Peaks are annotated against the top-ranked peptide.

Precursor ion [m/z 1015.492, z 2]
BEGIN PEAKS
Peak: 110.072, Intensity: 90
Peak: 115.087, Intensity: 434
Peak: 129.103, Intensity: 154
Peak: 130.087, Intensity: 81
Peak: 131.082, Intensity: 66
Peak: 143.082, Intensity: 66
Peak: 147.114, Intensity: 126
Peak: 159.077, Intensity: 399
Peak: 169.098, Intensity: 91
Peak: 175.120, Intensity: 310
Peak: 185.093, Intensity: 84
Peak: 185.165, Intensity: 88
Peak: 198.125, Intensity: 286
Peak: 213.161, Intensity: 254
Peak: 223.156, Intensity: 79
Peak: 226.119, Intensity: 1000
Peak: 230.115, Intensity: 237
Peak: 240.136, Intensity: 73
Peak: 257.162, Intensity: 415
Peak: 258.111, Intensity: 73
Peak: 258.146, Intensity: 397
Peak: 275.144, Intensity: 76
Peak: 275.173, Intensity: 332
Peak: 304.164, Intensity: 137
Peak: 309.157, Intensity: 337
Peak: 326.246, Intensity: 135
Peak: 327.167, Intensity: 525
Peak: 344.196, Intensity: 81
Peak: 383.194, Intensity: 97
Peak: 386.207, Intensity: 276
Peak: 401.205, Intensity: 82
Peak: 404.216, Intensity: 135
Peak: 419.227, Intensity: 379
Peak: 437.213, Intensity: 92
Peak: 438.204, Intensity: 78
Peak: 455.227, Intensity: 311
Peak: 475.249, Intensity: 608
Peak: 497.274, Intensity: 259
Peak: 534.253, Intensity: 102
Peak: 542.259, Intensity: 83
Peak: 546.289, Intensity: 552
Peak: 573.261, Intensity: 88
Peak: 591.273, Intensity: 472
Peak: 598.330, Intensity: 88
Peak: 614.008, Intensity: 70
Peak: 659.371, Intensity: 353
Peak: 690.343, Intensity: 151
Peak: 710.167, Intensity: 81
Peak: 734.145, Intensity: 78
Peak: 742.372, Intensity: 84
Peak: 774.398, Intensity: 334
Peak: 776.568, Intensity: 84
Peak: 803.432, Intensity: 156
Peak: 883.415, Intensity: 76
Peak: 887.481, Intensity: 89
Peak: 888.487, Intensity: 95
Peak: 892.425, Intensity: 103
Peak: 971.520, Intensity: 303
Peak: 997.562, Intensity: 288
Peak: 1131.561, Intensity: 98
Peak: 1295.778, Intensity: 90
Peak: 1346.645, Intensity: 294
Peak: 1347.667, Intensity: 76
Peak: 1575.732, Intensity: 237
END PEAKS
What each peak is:
- y1, 147.11
- y2, 275.17
- y3, 404.22
- y4, 475.25
- y5, 546.29
- y6, 659.37
- y7, 774.40
- y8, 887.48
- y10, 1131.56
- y12, 1346.65
- y14, 1575.73
- b2, 159.08
- b3, 230.12
- b4, 327.17
- b5, 455.23
- y1-H2O, 129.10
- y1-NH3, 130.09
- y2-H2O, 257.16
- y2-NH3, 258.15
- y3-H2O, 386.21
- y16-NH3(2+), 892.43
- b4-H2O, 309.16
- b5-H2O, 437.21
- b5-NH3, 438.20
- a2, 131.08
- internal AA-CO, 115.09
- internal AA, 143.08
- internal AP, 169.10
- internal PQ-CO, 198.13
- internal PQ, 226.12
- internal AAP, 240.14
- internal EQ, 258.11
- internal PQTQS, 542.26
- y8 isotope, 888.49
Candidates, best first:
- SAAPQTQSQDEIDLAAEQK	99%
Molecular formula: C83H136N24O35; Calculated mass: 2028.9600 Da; Intensity explained: 67%; Backbone bonds with an ion: 14 of 18; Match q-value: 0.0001; From protein: Hexose transporter HXT13 (NCU01633, Q1K4S3); Taxon: Neurospora crassa; Measured neutral mass: 2028.969 Da

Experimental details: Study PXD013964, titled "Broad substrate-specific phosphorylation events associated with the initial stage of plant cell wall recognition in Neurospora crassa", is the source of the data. The biological source of the sample is Neurospora crassa. Mycelia lysed, reduced, alkylated, trypsin digested, C18 desalted; 200 µg peptides enriched for phosphopeptides by Fe3+-NTA IMAC; label-free LC-MS/MS on Q Exactive (HF) for global and phospho-proteome. Experimental condition: strain: FGSC 2489; genotype: wild type; medium: Vogel's salts, pre-grown on 2% sucrose; treatment: cellobiose; dose: 0.5%; time: 2 minute. Enzyme used for proteolysis: trypsin.